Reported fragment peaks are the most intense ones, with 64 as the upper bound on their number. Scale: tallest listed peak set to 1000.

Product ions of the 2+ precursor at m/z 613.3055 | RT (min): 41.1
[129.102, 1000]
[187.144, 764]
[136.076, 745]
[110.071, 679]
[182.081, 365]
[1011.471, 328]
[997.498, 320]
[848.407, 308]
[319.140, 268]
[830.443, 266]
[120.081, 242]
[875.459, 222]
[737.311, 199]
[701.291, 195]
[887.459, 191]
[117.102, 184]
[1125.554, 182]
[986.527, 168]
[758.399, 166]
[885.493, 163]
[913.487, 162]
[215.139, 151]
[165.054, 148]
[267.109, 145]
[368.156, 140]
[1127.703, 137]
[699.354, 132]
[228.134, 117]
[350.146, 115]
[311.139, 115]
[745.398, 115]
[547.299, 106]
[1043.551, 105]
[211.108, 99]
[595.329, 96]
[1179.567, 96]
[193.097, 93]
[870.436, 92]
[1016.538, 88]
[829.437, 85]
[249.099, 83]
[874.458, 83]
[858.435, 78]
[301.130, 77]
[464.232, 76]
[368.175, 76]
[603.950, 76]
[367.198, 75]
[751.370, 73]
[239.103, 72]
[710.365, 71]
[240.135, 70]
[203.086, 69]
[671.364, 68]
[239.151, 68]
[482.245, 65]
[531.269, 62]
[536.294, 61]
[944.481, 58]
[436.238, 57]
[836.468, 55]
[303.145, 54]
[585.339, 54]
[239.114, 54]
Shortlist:
- TIYPRNPAMY, 0.99
Modified residues: none; Formula: C56H84N14O15S; Explained intensity: 30%; Protein match: E3 ubiquitin-protein ligase XIAP (XIAP, P98170); Protein positions: 152-161; Residues whose order the peaks leave open: T1-I2, P4-N6, P7-A8
Annotation:
[129.102, 1000] "unknown"
[187.144, 764] "a2"
[136.076, 745] "Imm-Y"
[110.071, 679] "unknown"
[182.081, 365] "y1"
[1011.471, 328] "y8"
[997.498, 320] "unknown"
[848.407, 308] "y7"
[319.140, 268] "unknown"
[830.443, 266] "unknown"
[120.081, 242] "unknown"
[875.459, 222] "unknown"
[737.311, 199] "unknown"
[701.291, 195] "unknown"
[887.459, 191] "unknown"
[117.102, 184] "unknown"
[1125.554, 182] "unknown"
[986.527, 168] "unknown"
[758.399, 166] "unknown"
[885.493, 163] "a8"
[913.487, 162] "b8"
[215.139, 151] "b2"
[165.054, 148] "unknown"
[267.109, 145] "unknown"
[368.156, 140] "unknown"
[1127.703, 137] "unknown"
[699.354, 132] "unknown"
[228.134, 117] "unknown"
[350.146, 115] "unknown"
[311.139, 115] "unknown"
[745.398, 115] "b6"
[547.299, 106] "unknown"
[1043.551, 105] "unknown"
[211.108, 99] "unknown"
[595.329, 96] "unknown"
[1179.567, 96] "unknown"
[193.097, 93] "unknown"
[870.436, 92] "unknown"
[1016.538, 88] "unknown"
[829.437, 85] "unknown"
[249.099, 83] "unknown"
[874.458, 83] "unknown"
[858.435, 78] "unknown"
[301.130, 77] "unknown"
[464.232, 76] "unknown"
[368.175, 76] "unknown"
[603.950, 76] "unknown"
[367.198, 75] "unknown"
[751.370, 73] "unknown"
[239.103, 72] "unknown"
[710.365, 71] "unknown"
[240.135, 70] "unknown"
[203.086, 69] "unknown"
[671.364, 68] "unknown"
[239.151, 68] "unknown"
[482.245, 65] "unknown"
[531.269, 62] "int(YPRN)"
[536.294, 61] "int(PRNPA)"
[944.481, 58] "unknown"
[436.238, 57] "unknown"
[836.468, 55] "unknown"
[303.145, 54] "unknown"
[585.339, 54] "unknown"
[239.114, 54] "unknown"

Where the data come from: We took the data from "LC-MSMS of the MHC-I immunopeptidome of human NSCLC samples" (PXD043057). The origin of the sample is Homo sapiens. Recorded for this sample: material: lung tumor tissue; clinical group: non-small cell lung carcinoma; extract: MHC class I immunoprecipitation (W6/32), eluted peptides. Keep in mind that nobody digested this sample with a protease before measuring it. What were the spectra measured on? orbitrap.